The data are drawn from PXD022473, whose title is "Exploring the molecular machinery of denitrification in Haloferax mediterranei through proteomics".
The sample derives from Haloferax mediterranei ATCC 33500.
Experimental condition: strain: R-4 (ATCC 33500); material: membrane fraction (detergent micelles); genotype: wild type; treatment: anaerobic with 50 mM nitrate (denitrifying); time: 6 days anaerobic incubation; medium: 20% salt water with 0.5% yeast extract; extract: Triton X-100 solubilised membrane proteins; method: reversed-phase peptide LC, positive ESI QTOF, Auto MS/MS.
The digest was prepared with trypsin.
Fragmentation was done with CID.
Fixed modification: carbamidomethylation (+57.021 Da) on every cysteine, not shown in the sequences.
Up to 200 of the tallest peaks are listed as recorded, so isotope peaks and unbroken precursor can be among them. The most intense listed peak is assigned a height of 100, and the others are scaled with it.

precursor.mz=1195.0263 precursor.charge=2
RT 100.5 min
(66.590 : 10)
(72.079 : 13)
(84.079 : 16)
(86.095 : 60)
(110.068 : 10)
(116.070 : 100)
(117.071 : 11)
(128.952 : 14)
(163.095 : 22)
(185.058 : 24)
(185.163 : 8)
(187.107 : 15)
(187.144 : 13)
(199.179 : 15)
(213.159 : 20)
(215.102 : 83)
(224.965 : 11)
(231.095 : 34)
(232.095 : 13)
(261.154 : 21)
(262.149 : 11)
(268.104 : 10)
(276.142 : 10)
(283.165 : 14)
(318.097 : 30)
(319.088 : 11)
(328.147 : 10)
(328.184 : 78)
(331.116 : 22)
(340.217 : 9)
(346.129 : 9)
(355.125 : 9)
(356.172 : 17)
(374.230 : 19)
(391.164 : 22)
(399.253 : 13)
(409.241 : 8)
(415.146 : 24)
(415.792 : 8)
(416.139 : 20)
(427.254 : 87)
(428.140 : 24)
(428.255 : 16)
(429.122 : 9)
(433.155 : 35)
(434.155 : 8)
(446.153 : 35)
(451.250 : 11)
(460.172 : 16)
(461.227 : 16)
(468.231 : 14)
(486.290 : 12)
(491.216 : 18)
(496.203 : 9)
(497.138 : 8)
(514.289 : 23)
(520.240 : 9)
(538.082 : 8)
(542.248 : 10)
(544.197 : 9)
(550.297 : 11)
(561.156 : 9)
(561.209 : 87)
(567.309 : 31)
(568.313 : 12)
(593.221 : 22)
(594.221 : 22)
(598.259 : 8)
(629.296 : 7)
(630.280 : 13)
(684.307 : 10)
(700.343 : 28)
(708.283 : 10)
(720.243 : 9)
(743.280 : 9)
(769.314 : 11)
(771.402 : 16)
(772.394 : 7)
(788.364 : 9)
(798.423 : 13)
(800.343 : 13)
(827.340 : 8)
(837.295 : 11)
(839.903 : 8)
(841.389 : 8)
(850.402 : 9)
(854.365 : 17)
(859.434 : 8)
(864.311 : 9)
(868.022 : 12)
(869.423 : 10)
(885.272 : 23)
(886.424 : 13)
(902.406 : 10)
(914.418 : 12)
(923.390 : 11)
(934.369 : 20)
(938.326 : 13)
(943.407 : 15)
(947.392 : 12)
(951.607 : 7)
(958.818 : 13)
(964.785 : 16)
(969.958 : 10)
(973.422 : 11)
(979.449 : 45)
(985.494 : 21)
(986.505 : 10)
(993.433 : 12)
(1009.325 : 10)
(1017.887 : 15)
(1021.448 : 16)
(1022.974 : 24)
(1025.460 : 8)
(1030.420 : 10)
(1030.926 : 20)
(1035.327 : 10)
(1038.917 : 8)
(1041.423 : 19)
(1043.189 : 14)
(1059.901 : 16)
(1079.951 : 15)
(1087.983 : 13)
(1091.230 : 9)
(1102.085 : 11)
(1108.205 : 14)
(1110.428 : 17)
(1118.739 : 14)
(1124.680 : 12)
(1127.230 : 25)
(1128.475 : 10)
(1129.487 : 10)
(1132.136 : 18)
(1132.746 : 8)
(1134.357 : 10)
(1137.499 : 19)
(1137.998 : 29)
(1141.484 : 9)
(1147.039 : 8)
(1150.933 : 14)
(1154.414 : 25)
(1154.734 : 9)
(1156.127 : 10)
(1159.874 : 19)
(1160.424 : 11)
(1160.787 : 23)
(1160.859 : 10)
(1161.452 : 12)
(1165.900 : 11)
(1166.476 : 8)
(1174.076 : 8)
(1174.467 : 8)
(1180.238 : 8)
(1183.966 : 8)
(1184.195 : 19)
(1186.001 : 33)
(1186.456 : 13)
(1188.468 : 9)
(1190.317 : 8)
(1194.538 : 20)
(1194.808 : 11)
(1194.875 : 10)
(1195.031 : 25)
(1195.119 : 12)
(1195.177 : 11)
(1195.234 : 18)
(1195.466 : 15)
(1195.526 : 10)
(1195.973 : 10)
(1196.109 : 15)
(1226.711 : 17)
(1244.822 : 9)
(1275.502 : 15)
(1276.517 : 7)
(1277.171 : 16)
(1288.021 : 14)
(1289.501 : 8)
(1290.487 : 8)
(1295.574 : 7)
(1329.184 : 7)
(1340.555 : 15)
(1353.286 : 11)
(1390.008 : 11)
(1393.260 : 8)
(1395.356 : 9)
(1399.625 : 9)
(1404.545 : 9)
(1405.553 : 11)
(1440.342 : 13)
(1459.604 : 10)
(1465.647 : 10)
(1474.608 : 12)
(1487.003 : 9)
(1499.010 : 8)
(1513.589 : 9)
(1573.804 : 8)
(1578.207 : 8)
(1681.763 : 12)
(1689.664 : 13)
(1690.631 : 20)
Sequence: DVLVSADWVESHLDDFQSDDP, probability 0.99
Theoretical neutral mass: 2388.0394 Da
Share of listed intensity explained: 34%
Bond coverage: 16 of 20
Peak annotations:
72.08	imm. V
86.10	imm. L/I
110.07	imm. H
116.07	y(1)+
187.11	a(2)+
215.10	b(2)+
231.10	y(2)+
232.10	y(2)+ M+1
328.18	b(3)+
346.13	y(3)+
409.24	b(4)-H2O+
415.15	y(4)-H2O+
427.25	b(4)+
428.26	b(4)+ M+1
433.16	y(4)+
434.16	y(4)+ M+1
446.15	int QSDD
486.29	a(5)+
514.29	b(5)+
561.21	y(5)+
567.31	b(6)-H2O+
568.31	b(6)-H2O+ M+1
700.34	b(7)+
708.28	y(6)+
841.39	b(15)++
886.42	b(8)+
938.33	y(8)+
969.96	b(17)-H2O++
985.49	b(9)+
986.51	b(9)+ M+1
1087.98	y(19)++
1128.48	b(20)-H2O++
1137.50	b(20)++
1138.00	b(20)++ M+1
1186.00	p-H2O++
1188.47	y(10)+
1275.50	y(11)+
1404.55	y(12)+
1405.55	y(12)+ M+1
1681.76	b(15)+
1689.66	y(14)+